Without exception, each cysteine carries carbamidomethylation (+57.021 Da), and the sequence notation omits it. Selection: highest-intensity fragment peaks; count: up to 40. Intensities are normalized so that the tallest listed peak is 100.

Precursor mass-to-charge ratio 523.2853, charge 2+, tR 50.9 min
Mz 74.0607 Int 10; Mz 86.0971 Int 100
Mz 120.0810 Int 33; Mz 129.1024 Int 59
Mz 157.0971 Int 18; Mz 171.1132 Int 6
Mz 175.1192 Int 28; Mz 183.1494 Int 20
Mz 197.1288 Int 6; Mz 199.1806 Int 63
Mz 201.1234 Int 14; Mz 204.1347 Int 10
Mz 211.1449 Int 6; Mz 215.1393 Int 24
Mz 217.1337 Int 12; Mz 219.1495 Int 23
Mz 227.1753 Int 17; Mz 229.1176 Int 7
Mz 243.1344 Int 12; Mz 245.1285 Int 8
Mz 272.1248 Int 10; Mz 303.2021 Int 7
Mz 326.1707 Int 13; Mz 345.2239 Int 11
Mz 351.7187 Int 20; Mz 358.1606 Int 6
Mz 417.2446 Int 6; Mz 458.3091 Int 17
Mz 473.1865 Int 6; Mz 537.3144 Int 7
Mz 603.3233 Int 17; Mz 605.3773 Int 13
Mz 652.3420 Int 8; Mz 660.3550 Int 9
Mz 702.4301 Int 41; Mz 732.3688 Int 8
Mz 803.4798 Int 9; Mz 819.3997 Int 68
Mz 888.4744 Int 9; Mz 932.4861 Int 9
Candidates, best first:
* LLSEWLER | near certain
Formula: C48H76N12O14; Calculated mass: 1044.5604 Da; Bonds covered: 6 of 7; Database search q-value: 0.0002; Protein: TetR-type transcriptional regulator (FRAAL1437, Q0RQS8); Residues the ladder does not order: L6-E7
Matched peaks:
Mz 74.0607 Int 10 "?"; Mz 86.0971 Int 100 "Imm-L/I"
Mz 120.0810 Int 33 "?"; Mz 129.1024 Int 59 "?"
Mz 157.0971 Int 18 "?"; Mz 171.1132 Int 6 "?"
Mz 175.1192 Int 28 "y1"; Mz 183.1494 Int 20 "?"
Mz 197.1288 Int 6 "?"; Mz 199.1806 Int 63 "a2"
Mz 201.1234 Int 14 "LS internal"; Mz 204.1347 Int 10 "?"
Mz 211.1449 Int 6 "?"; Mz 215.1393 Int 24 "?"
Mz 217.1337 Int 12 "?"; Mz 219.1495 Int 23 "?"
Mz 227.1753 Int 17 "b2"; Mz 229.1176 Int 7 "?"
Mz 243.1344 Int 12 "?"; Mz 245.1285 Int 8 "?"
Mz 272.1248 Int 10 "?"; Mz 303.2021 Int 7 "?"
Mz 326.1707 Int 13 "?"; Mz 345.2239 Int 11 "?"
Mz 351.7187 Int 20 "?"; Mz 358.1606 Int 6 "?"
Mz 417.2446 Int 6 "y3"; Mz 458.3091 Int 17 "?"
Mz 473.1865 Int 6 "?"; Mz 537.3144 Int 7 "?"
Mz 603.3233 Int 17 "y4"; Mz 605.3773 Int 13 "?"
Mz 652.3420 Int 8 "?"; Mz 660.3550 Int 9 "?"
Mz 702.4301 Int 41 "?"; Mz 732.3688 Int 8 "y5"
Mz 803.4798 Int 9 "?"; Mz 819.3997 Int 68 "y6"
Mz 888.4744 Int 9 "?"; Mz 932.4861 Int 9 "y7"
Likely interfering peptide: ELTPFIVAR, 2+, precursor 523.31. Ions: b2 at 243.1344 | y3 at 345.2239 | y4 at 458.3091 | y5 at 605.3773 | y6 at 702.4301 | y7 at 803.4798

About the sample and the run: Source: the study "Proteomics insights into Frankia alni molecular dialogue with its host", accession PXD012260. The sample is from Frankia alni ACN14a. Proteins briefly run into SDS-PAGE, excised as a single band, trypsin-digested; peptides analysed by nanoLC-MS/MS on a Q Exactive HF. Sample details: strain: ACN14a. For digestion, trypsin was used.